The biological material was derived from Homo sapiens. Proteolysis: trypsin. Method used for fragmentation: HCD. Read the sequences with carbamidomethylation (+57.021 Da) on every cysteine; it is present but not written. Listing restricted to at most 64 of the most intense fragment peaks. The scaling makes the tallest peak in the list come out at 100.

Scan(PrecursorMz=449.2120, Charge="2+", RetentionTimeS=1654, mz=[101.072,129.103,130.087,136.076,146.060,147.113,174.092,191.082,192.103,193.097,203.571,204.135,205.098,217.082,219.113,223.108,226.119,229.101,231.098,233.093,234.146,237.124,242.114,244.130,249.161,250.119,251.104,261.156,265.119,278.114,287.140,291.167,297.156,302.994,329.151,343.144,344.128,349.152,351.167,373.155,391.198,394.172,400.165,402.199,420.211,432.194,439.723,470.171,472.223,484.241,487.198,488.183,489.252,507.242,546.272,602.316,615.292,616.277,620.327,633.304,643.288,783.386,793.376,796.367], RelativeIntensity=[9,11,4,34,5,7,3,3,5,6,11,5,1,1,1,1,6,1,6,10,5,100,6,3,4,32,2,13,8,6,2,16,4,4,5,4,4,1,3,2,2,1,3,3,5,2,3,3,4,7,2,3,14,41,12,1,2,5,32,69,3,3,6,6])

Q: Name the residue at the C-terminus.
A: Residue: lysine (K).

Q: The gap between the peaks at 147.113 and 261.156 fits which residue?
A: Here the gap is 114.043, a match for asparagine (N) with its residue mass of 114.043.

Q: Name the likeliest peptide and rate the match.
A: TYSGPMNK
Confidence: near certain, 99%

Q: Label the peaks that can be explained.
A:
- 129.10: y1-H2O
- 130.09: y1-NH3
- 136.08: Y immonium
- 147.11: y1
- 223.11: internal-YS-CO
- 229.10: internal-PM
- 233.09: internal-YS-H2O
- 237.12: a2
- 242.11: internal-SGP
- 244.13: y2-NH3
- 251.10: internal-YS
- 261.16: y2
- 265.12: b2
- 343.14: internal-PMN
- 373.16: internal-SGPM
- 400.17: internal-GPMN
- 472.22: y4-NH3
- 489.25: y4
- 546.27: y5
- 615.29: y6-H2O
- 616.28: y6-NH3
- 633.30: y6
- 796.37: y7

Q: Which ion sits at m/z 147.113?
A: m/z: 147.113 | Ion: y1 | Description: the last residue (K), charge 1+

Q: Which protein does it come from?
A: Protein POF1B (POF1B, Q8WVV4), residues 54 to 61.

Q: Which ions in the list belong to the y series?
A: y1, y2, y4, y5, y6 and y7.